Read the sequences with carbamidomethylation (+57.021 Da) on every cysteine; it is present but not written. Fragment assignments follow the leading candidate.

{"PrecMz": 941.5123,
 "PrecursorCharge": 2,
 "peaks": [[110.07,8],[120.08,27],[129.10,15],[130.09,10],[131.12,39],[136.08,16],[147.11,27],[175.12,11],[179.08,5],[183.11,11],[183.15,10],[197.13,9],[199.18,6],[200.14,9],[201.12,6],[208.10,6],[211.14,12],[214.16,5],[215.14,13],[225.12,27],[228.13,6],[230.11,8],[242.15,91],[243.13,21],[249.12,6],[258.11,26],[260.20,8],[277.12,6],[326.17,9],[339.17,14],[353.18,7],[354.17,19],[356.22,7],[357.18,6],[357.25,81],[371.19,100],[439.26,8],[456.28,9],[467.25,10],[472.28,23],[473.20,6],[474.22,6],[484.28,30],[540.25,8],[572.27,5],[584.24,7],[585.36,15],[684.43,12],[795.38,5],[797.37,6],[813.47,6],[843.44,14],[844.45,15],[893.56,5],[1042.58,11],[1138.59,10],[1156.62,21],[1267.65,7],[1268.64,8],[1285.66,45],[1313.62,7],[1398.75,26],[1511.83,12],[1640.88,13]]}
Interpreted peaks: 147.11 = y1; 260.20 = y2; 357.25 = y3; 472.28 = y4; 585.36 = y5; 684.43 = y6; 813.47 = y7; 1042.58 = y9; 1156.62 = y10; 1285.66 = y11; 1398.75 = y12; 1511.83 = y13; 1640.88 = y14; 242.15 = b2; 371.19 = b3; 484.28 = b4; 129.10 = y1-H2O; 130.09 = y1-NH3; 1267.65 = y11-H2O; 1268.64 = y11-NH3; 225.12 = b2-NH3; 353.18 = b3-H2O; 354.17 = b3-NH3; 467.25 = b4-NH3; 214.16 = a2; 456.28 = a4; 183.15 = internal PL-CO; 211.14 = internal PL; 215.14 = internal EL-CO; 230.11 = internal TQ; 243.13 = internal EL; 258.11 = internal QE; 326.17 = internal LDP; 339.17 = internal IEN-H2O; 357.18 = internal IEN; 439.26 = internal LDPL; 473.20 = internal ENTQ
Leading candidate: LQELIENTQEVLDPLK
Match probability: 0.99
Alternative assignments: none
Formula: C83H140N20O29; Theoretical neutral mass: 1881.0095 Da; Error: +0.3 ppm; Matched intensity: 74%

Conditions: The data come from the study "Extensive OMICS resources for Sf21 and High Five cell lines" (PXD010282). The study covers Spodoptera frugiperda and Trichoplusia ni. Sample details: strain: Sf21; material: cells; extract: tryptic peptides, high pH reversed-phase prefractionated; method: MaxQuant Andromeda peak list, HCD FTMS. Protease: trypsin. Fragment m/z values are singly charged equivalents where a charge could be assigned, and as recorded otherwise.